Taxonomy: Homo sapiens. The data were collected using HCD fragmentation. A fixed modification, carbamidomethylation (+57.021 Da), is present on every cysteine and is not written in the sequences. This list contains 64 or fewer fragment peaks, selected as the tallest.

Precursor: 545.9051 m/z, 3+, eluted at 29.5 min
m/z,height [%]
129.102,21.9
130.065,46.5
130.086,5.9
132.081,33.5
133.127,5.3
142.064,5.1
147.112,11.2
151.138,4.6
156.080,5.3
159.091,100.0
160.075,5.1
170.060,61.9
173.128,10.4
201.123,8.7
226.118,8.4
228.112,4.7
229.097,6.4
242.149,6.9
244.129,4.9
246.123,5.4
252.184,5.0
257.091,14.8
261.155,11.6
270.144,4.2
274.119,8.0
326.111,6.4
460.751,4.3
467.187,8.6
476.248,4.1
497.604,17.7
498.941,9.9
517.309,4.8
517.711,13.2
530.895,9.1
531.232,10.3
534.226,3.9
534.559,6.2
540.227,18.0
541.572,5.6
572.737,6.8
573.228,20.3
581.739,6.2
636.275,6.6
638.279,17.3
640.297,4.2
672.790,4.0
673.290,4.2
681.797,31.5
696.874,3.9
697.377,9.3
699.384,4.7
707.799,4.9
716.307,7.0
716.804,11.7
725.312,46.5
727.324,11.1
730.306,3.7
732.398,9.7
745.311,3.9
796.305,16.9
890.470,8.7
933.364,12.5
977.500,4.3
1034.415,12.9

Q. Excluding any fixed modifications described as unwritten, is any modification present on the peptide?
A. Nope.

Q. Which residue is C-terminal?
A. K, lysine.

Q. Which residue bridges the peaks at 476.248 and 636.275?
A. The residue matching the gap of 160.027 is cysteine (C) with carbamidomethylation, residue mass 160.031.

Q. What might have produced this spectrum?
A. WSSLQTHCCSQNK
Confidence in the match: 99%

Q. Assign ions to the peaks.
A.
129.102 y1-H2O
130.086 y1-NH3
147.112 y1
159.091 Imm-W
173.128 internal SL-CO
201.123 internal SL
242.149 internal LQ
244.129 y2-NH3
246.123 a2
261.155 y2
274.119 b2
467.187 y7^2
476.248 y4
517.711 y8^2
540.227 prec-NH3^3
572.737 y9-H2O^2
573.228 y9-NH3^2
581.739 y9^2
636.275 y5
638.279 y10^2
672.790 y11-H2O^2
673.290 y11-NH3^2
681.797 y11^2
716.307 y12-H2O^2
716.804 y12-NH3^2
725.312 y12^2
796.305 y6
933.364 y7
1034.415 y8

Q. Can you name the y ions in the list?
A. y1, y2, y4, y5, y6, y7, y8, y9, y10, y11 and y12.